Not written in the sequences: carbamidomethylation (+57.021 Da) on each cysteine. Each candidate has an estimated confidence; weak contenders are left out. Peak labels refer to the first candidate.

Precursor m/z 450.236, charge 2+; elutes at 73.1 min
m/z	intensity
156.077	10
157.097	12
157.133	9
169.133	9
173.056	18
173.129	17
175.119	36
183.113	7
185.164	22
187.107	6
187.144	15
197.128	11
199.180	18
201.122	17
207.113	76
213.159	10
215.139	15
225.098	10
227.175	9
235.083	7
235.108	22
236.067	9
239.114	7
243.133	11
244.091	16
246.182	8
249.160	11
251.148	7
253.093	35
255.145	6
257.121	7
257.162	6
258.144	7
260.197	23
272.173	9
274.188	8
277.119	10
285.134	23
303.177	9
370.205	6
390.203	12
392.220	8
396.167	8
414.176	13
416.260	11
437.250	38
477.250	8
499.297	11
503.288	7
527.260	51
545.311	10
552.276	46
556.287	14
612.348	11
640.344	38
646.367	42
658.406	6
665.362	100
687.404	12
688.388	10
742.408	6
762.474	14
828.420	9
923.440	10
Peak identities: [(175.12, "y1 +R"), (274.19, "y2 +V"), (437.25, "y3 +Y"), (552.28, "y4 +D"), (665.36, "y5 +L"), (828.42, "y6 +Y"), (235.11, "b2 +AY"), (257.16, "y2-NH3"), (207.11, "a2")]
Peptide call: AYLDYVR (confidence 99%)
Modified residues: none
Molecular formula: C42H62N10O12
Monoisotopic mass: 898.4549 Da
Cleavages seen: 6 of 6
From protein: Biotin carboxylase (accC2, O67449)
Location: 58-64
Organism: Aquifex aeolicus
Observed mass: 898.457 Da
Order not shown by the fragments: none
Another precursor seems to contribute: HFEIIIK (2+), giving y2 260.20, b2 285.13, b3 414.18, b4 527.26, b5 640.34, y6 762.47

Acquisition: Sample origin: Aquifex aeolicus. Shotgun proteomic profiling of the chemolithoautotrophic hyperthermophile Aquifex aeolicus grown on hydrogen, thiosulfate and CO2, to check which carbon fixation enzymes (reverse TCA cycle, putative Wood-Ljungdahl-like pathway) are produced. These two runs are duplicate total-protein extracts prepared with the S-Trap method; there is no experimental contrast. Sample conditions: strain: VF5; material: cells; medium: SME mineral medium with thiosulfate under H2/CO2; time: late exponential phase; extract: total protein extract (5% SDS), S-Trap digestion. Proteins were subjected to digestion with trypsin. Fragmentation: HCD; instrument: Q Exactive.